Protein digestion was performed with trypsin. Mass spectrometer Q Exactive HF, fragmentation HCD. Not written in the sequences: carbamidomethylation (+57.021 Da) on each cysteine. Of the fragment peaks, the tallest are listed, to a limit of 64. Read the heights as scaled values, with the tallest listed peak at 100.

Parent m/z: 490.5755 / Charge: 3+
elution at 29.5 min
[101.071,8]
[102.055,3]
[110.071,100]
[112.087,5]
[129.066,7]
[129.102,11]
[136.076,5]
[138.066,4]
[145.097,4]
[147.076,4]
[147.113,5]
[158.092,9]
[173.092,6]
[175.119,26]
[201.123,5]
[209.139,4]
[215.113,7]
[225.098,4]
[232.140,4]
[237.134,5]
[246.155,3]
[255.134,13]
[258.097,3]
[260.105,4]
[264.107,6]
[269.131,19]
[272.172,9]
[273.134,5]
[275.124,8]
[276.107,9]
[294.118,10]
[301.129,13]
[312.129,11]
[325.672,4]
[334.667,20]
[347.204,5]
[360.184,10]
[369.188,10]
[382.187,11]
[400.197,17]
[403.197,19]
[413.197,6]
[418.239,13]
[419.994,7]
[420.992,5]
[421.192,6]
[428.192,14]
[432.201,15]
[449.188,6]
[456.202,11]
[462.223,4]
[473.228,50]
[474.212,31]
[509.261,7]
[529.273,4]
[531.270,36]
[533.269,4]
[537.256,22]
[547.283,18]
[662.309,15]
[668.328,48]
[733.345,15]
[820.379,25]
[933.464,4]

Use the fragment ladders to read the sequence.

Precursor: m/z 490.5755; charge: 3+; neutral mass: 1468.705 Da.

y series, read from the C-terminus, starting from water plus a proton (19.018):
y1 175.119: +156.101 = R
y2 246.155: +71.036 = A
y3 347.204: +101.049 = T
y4 418.239: +71.035 = A
y5 547.283: +129.044 = E
y6 662.309: +115.026 = D
y7 733.345: +71.036 = A
y8 820.379: +87.034 = S
y9 933.464: +113.085 = L/I
Mass difference, last y ion to MH+: 536.25 = residues not identified by this step

From the N-terminus, the b series, with one proton (1.007) as its origin:
b2 301.129: +300.122 = possibly H + Y, or N + W
b3 400.197: +99.068 = V
b4 537.256: +137.059 = H

From these steps alone: (300.122 Da)VHLSADEATAR. Leu and Ile weigh the same, so both are written L.

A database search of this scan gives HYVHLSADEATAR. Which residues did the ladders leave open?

300.122 Da is HY, whose residues add up to 300.122.
Total: 1468.706 Da calculated, 1468.705 Da from the precursor.

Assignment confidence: near certain, 99%
Interpreted peaks: y(1) at 175.119, y(2) at 246.155, y(3) at 347.204, y(4) at 418.239, y(5) at 547.283, y(6) at 662.309, y(7) at 733.345, y(8) at 820.379, y(9) at 933.464, b(2) at 301.129, b(3) at 400.197, b(4) at 537.256, b(4)^2 at 269.131, b(5)^2 at 325.672, b(6)^2 at 369.188, b(8)^2 at 462.223, y(1)-NH3 at 158.092, y(5)-H2O at 529.273, b(3)-H2O at 382.187, b(6)-H2O^2 at 360.184, a(2) at 273.134, a(4) at 509.261, internal-AT-CO at 145.097, internal-AT at 173.092, internal-LS at 201.123, internal-VH-CO at 209.139, internal-VH at 237.134, imm E at 102.055, imm H at 110.071, imm R-NH3 at 112.087, imm Y at 136.076